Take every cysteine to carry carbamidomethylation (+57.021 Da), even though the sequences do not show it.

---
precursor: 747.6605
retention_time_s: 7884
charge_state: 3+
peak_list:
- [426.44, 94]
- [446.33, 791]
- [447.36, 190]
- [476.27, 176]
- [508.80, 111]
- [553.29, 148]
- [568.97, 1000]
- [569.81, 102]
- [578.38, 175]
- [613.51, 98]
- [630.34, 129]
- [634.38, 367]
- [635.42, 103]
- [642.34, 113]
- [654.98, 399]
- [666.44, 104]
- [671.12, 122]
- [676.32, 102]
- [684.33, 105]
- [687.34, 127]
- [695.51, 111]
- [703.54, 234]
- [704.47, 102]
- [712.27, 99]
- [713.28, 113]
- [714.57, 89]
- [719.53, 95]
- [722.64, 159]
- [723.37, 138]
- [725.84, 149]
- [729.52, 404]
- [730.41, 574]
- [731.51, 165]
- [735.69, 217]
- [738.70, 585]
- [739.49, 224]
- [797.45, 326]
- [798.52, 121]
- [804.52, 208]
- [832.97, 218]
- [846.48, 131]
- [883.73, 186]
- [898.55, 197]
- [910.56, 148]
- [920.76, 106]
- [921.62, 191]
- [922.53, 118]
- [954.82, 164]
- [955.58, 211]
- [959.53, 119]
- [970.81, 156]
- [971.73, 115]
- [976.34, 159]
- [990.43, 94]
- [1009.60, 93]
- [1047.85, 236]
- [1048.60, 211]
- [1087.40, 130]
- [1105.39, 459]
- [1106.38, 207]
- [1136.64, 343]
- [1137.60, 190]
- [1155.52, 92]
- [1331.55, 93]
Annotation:
y3 446.33
y5 634.38
y6 797.45
y7 910.56
y9 1136.64
y9^2+ 568.97
y14^2+ 883.73
b4 476.27
b6 687.34
b8 976.34
b9 1105.39
b9^2+ 553.29
b11 1331.55
b11^2+ 666.44
b13^2+ 804.52
b14^2+ 832.97
b15^2+ 898.55
b9-18 1087.40
y3 isotope 447.36
y5 isotope 635.42
y6 isotope 798.52
b9 isotope 1106.38
y9 isotope 1137.60
Peptide matches: {"LCSDPNCEEPEIYGMLWK": "very likely"}
Chemical formula: C97H145N23O32S3
Monoisotopic mass: 2239.9588 Da
Precursor error: +0.4 ppm
Explained intensity: 46%
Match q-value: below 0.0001
Order not shown by the fragments: L1-D4, P5-N6, C7-E8, P10-E11, L16-K18

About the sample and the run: Derived from Magallana gigas. The study asks how hypoxia-reoxygenation stress changes mitochondrial function and the mitochondrial proteome and phosphoproteome of the hypoxia-tolerant Pacific oyster. Gill mitochondria from oysters exposed to normoxia (control), 24 h hypoxia, or hypoxia followed by 1 h reoxygenation were analysed. Total mitochondrial proteome (n=3 per condition) and phosphoprotein-enriched fractions (n=5 per condition) were measured. Conditions of this sample: material: gill mitochondria; extract: phosphoprotein-enriched mitochondrial proteins. Protein cleavage by trypsin. Fragmentation was carried out by CID. Fragments were measured at unit resolution, so match them within 0.5 m/z.